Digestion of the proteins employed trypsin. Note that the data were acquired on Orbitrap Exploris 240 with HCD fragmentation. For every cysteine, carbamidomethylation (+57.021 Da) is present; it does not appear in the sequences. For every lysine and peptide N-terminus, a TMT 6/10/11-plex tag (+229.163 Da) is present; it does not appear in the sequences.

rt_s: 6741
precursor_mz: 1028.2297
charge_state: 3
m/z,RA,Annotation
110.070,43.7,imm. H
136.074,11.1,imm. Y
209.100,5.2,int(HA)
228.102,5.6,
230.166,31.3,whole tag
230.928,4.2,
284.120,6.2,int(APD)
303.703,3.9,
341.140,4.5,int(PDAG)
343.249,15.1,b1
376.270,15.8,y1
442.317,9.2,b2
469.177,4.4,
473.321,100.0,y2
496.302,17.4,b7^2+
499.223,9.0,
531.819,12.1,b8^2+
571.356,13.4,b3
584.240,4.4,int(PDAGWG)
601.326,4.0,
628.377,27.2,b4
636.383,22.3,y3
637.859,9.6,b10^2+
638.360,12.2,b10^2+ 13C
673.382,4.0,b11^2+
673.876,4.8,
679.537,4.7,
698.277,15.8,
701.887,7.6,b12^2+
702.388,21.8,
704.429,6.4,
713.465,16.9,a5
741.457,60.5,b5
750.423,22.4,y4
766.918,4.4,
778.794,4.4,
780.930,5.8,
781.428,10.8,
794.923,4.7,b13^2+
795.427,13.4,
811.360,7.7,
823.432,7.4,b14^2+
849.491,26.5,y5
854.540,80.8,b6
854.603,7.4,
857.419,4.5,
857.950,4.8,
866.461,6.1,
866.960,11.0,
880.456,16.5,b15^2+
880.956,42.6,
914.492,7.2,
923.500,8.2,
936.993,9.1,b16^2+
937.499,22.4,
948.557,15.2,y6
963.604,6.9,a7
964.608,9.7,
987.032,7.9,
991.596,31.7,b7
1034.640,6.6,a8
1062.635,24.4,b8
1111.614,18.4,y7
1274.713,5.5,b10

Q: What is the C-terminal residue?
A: Lysine, written K.

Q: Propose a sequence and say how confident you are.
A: LVEGILHAPDAGWGNLVYVVNYPK
Assignment confidence: very strong, 99%
Alternatives: nothing close